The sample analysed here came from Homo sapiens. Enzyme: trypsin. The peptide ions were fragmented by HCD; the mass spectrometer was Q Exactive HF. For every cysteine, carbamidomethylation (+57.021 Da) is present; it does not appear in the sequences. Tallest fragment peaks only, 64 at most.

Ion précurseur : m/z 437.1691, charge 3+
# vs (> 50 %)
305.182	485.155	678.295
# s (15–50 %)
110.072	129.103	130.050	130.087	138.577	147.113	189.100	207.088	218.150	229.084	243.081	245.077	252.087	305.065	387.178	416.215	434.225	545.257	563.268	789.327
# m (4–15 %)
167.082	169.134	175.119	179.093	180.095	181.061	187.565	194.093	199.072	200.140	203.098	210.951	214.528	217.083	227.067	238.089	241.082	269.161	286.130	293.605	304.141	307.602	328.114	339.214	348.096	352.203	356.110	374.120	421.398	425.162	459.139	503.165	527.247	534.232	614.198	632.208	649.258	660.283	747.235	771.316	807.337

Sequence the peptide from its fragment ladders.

Converting the precursor at m/z 437.1691 (3+) to neutral mass gives 1308.485 Da.

y ladder, read from the C-terminal end, beginning with water plus a proton (19.018):
y1 147.113: +128.095 = K
y2 218.150: +71.037 = A
y3 305.182: +87.032 = S
y4 434.225: +129.043 = E
y5 563.268: +129.043 = E
y6 678.295: +115.027 = D
y7 807.337: +129.042 = E
From the last y ion to the intact peptide (MH+): 502.16 = a stretch of undetermined residues

b series | from N-terminus | start H+ (1.007):
b ion 305.065: +304.058 = a stretch of undetermined residues
b ion 503.165: +198.100 = a mass that would fit P + T
b ion 632.208: +129.043 = E
b ion 747.235: +115.027 = D

Putting the steps together: <304.058><198.100>EDEESAK. This is not a full sequence.

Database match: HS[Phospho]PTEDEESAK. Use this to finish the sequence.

The gap of 304.058 is HS[Phospho], calculated 304.057.
The gap of 198.100 is PT, calculated 198.100.
The whole peptide comes to 1308.487 Da, against 1308.485 measured.

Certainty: very strong, 99%
Fragment ions: y1 at 147.113, y2 at 218.150, y3 at 305.182, y4 at 434.225, y5 at 563.268, y6 at 678.295, y7 at 807.337, b2 at 305.065, b4 at 503.165, b4 2+ at 252.087, b5 at 632.208, b6 at 747.235, b6 2+ at 374.120, y1-H2O at 129.103, y1-NH3 at 130.087, y2-H2O at 200.140, y4-H2O at 416.215, y5-H2O at 545.257, y6-H2O at 660.283, y7-H2O at 789.327, b2-H3PO4 at 207.088, b3-H3PO4 at 304.141, b4-H2O at 485.155, b4-H3PO4 2+ at 203.098, b4-H2O 2+ at 243.081, b5-H3PO4 at 534.232, b5-H2O at 614.198, b5-H2O 2+ at 307.602, b6-H3PO4 at 649.258, internal ES-H2O at 199.072, internal ES at 217.083, internal ED-H2O at 227.067, internal ED at 245.077, immonium H at 110.072